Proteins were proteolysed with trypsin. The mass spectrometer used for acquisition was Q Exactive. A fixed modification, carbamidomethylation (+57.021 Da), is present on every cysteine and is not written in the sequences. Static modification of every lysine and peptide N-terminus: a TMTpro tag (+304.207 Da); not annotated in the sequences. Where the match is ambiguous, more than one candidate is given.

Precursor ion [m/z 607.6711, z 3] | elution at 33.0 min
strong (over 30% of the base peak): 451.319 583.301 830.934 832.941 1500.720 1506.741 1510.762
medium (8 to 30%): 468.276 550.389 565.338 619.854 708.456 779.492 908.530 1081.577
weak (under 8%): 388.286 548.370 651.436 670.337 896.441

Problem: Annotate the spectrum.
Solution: 451.319 y1 +K | 550.389 y2 +V | 651.436 y3 +T | 708.456 y4 +G | 779.492 y5 +A | 908.530 y6 +E | 619.854 y9(2+) +SSR | 468.276 b1 +Y | 583.301 b2 +D | 670.337 b3 +S | 896.441 b5-NH3

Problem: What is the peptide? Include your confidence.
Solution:
* YDSSREAGTVK (near certain, 99%)

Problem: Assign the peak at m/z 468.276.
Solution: Ion b1 is the peak at m/z 468.276: the first residue (Y), charge 1+.

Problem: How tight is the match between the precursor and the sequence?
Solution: Computed m/z 607.6715, giving -0.6 ppm error.

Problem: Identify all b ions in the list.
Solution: b1, b2 and b3.

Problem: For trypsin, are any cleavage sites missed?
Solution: n = 1; after R5.